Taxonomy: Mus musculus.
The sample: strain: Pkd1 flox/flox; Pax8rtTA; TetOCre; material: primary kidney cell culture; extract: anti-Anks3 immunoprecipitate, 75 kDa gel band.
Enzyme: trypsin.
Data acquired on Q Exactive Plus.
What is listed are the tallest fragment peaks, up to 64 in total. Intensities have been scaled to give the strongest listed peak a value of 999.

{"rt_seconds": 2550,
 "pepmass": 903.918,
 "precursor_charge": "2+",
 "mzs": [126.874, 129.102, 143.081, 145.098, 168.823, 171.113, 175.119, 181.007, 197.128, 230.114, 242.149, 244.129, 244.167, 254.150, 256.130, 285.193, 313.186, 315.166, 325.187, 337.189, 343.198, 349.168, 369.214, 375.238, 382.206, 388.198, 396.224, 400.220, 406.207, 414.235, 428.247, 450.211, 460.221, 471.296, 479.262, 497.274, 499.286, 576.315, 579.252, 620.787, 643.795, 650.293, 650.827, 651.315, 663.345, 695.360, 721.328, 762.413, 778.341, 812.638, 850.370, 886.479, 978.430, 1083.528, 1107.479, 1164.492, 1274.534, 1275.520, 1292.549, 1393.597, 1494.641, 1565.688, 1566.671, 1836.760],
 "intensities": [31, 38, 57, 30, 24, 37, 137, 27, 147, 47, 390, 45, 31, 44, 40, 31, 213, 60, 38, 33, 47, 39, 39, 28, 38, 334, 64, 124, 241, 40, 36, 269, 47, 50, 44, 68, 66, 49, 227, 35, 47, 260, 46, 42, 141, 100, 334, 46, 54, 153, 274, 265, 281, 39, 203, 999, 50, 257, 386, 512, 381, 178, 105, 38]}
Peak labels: 175.12 [y1 +R], 349.17 [y2 +C[Propionamide]], 450.21 [y3 +T], 579.25 [y4 +E], 650.29 [y5 +A], 721.33 [y6 +A], 850.37 [y7 +E], 978.43 [y8 +Q], 1107.48 [y9 +E], 1164.49 [y10 +G], 1292.55 [y11 +Q], 1393.60 [y12 +T], 1494.64 [y13 +T], 1565.69 [y14 +A], 143.08 [b2 +AA], 242.15 [b3 +V], 313.19 [b4 +A], 414.24 [b5 +T], 1274.53 [y11-H2O], 1275.52 [y11-NH3], 396.22 [b5-H2O], 497.27 [b6-H2O], 285.19 [a4], 171.11 [internal AV], 230.11 [internal TQ], 343.20 [internal AVAT]
Best match: AAVATTQGEQEAAETC[Propionamide]R 0.90
Mods: propionamide on C16
Formula: C71H119N23O30S
Calculated mass: 1805.8214 Da
Cleavages seen: 15 of 16
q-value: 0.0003
Protein: Nucleolar complex protein 2 homolog (Noc2l, Q9WV70)
Residues: 180-196
Residues the ladder does not order: none